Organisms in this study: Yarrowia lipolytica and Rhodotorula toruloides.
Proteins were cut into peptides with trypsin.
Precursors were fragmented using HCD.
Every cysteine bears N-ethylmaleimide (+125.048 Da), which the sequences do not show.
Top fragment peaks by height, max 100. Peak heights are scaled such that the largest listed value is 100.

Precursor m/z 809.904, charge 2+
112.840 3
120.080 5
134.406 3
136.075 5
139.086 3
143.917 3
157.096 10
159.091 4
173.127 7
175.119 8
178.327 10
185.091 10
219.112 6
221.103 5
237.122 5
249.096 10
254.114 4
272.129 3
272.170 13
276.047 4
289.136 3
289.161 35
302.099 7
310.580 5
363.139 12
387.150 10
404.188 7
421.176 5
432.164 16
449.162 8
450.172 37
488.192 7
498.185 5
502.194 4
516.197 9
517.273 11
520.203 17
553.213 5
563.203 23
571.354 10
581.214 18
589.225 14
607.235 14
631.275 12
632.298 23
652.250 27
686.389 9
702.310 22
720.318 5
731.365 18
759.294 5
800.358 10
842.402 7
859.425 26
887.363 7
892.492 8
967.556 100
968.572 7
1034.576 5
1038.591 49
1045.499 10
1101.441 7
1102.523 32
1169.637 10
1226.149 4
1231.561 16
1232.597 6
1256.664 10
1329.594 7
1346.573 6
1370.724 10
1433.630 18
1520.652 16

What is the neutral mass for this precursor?
1617.793 Da, the result of (m/z minus 1.00728) times 2.

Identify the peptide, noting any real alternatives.
#1 (-17.03)-QHNSMAPLADVTVPR - 99%

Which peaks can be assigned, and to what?
175.119 y1; 221.103 a2; 249.096 b2; 272.170 y2; 363.139 b3; 432.164 b4-H2O; 450.172 b4; 563.203 b5-H2O; 571.354 y5; 581.214 b5; 652.250 b6; 686.389 y6; 967.556 y9; 1038.591 y10; 1169.637 y11; 1256.664 y12

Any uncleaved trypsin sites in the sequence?
Missed sites: 0.